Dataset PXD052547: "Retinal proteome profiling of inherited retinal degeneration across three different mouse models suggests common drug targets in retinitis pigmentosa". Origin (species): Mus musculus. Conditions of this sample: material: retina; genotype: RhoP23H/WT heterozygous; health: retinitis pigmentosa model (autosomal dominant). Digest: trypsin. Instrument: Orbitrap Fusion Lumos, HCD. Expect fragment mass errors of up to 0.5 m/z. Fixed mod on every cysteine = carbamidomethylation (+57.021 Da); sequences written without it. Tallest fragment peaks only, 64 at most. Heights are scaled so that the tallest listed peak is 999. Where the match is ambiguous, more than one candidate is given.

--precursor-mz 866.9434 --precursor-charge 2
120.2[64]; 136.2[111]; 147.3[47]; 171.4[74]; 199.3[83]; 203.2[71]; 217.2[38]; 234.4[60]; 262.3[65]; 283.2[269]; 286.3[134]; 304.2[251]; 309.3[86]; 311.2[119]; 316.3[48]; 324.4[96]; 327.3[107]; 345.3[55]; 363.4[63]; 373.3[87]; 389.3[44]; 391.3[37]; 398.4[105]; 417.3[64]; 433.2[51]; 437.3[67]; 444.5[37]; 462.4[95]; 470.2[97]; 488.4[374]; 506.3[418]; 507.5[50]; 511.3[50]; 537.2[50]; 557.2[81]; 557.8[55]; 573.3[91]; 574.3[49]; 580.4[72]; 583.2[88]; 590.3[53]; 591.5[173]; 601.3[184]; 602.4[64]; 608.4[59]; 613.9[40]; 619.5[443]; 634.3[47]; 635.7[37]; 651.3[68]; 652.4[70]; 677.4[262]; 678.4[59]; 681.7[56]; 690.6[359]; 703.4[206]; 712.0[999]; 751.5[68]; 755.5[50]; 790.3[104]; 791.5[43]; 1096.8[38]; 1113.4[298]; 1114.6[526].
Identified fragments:
147.3 y1
234.4 y2
462.4 y4
591.5 y5
1114.6 y10
203.2 b2
304.2 b3
391.3 b4
506.3 b5
619.5 b6
217.2 y2-NH3
345.3 y3-H2O
573.3 y5-H2O
1096.8 y10-H2O
286.3 b3-H2O
373.3 b4-H2O
488.4 b5-H2O
601.3 b6-H2O
Best candidate: SDTSDIPLLLSQ[Deamidated]VESK
Conf.: tentative
Not ruled out: SDTSDIPLLLSQVESK isolated at M+1 (speculative)
The extra dalton could be deamidation or an isotope peak.